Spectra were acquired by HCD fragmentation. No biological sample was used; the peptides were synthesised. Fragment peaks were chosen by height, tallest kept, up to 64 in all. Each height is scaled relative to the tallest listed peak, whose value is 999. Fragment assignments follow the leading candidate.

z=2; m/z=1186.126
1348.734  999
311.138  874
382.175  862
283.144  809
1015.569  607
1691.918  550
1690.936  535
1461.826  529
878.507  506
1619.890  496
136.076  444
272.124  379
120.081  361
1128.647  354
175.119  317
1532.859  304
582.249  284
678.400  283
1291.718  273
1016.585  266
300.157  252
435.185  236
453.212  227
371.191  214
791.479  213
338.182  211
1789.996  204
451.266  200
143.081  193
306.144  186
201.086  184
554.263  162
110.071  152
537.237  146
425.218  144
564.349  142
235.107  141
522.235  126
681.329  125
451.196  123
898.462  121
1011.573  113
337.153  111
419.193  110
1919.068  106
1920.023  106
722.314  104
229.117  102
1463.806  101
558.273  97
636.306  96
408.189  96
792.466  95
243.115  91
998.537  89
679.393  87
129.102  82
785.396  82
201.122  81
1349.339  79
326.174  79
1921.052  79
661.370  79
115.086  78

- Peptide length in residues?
  The peptide has 21 residues.

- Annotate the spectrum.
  {"175.119": "y1 +R", "338.182": "y2 +Y", "451.266": "y3 +I", "564.349": "y4 +I", "678.400": "y5 +N", "791.479": "y6 +L", "878.507": "y7 +S", "1015.569": "y8 +H", "1128.647": "y9 +L", "1291.718": "y10 +Y", "1348.734": "y11 +G", "1461.826": "y12 +I", "1532.859": "y13 +A", "1619.890": "y14 +S", "1690.936": "y15 +A", "1789.996": "y16 +V", "311.138": "b2 +FY", "382.175": "b3 +A", "453.212": "b4 +A", "582.249": "b5 +E", "681.329": "b6 +V", "661.370": "y5-NH3", "998.537": "y8-NH3", "283.144": "a2", "425.218": "a4", "554.263": "a5", "115.086": "AA-CO internal", "143.081": "AA internal", "201.086": "AE internal", "201.122": "SL internal", "229.117": "EV internal", "235.107": "YA internal", "272.124": "AAE internal", "300.157": "AEV internal", "306.144": "YAA internal", "371.191": "AAEV internal", "435.185": "YAAE internal", "110.071": "imm H", "120.081": "imm F", "136.076": "imm Y"}

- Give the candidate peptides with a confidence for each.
  FYAAEVASAIGYLHSLNIIYR
Estimated confidence: secure, 99%
Next best: none

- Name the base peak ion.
  You are looking at y11 at m/z 1348.734, which corresponds to the last 11 residues (GYLHSLNIIYR), charge 1+.

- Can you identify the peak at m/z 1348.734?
  m/z 1348.734 is due to y11, that is, the last 11 residues (GYLHSLNIIYR), charge 1+.

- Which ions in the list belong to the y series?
  y1, y2, y3, y4, y5, y6, y7, y8, y9, y10, y11, y12, y13, y14, y15 and y16.

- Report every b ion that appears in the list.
  b2, b3, b4, b5 and b6.